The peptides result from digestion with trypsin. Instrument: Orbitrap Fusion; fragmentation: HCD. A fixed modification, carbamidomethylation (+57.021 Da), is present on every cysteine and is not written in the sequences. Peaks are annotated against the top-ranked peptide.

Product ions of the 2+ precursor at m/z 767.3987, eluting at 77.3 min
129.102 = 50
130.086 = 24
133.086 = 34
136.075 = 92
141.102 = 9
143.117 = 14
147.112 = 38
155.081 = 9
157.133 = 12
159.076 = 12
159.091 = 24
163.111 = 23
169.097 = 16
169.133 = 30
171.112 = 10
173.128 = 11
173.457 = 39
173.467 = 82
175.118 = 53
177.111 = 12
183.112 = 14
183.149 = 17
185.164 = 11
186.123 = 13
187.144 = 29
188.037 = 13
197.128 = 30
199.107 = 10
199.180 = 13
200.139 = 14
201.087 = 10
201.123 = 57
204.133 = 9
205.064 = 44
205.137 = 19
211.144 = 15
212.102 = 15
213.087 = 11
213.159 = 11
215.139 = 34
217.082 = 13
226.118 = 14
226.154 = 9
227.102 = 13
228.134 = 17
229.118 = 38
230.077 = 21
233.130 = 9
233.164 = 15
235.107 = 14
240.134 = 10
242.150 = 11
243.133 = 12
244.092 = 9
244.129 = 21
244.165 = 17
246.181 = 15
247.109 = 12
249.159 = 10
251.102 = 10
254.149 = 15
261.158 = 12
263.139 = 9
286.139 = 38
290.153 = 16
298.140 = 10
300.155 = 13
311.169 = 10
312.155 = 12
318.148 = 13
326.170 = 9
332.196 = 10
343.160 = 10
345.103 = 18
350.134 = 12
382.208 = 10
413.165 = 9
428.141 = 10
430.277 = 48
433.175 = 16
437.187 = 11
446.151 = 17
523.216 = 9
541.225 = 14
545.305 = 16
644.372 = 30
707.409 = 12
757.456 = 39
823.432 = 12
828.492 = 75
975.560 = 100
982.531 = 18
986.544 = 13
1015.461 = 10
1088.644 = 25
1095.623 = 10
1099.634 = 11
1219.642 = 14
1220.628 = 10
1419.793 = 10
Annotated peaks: 175.118 y1, 430.277 y4, 545.305 y5, 644.372 y6, 757.456 y7, 828.492 y8, 975.560 y9, 1088.644 y10, 230.077 b3, 345.103 b4, 446.151 b5, 428.141 b5-18, 541.225 b6-18, 332.196 internal LFA
Proposed peptide: GGDDTLFALVDGVVR 99%
Modified residues: none
Molecular formula: C67H108N18O23
Intensity explained: 23%
Cleavages seen: 10 of 14
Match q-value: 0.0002
Neutral mass: 1532.783 Da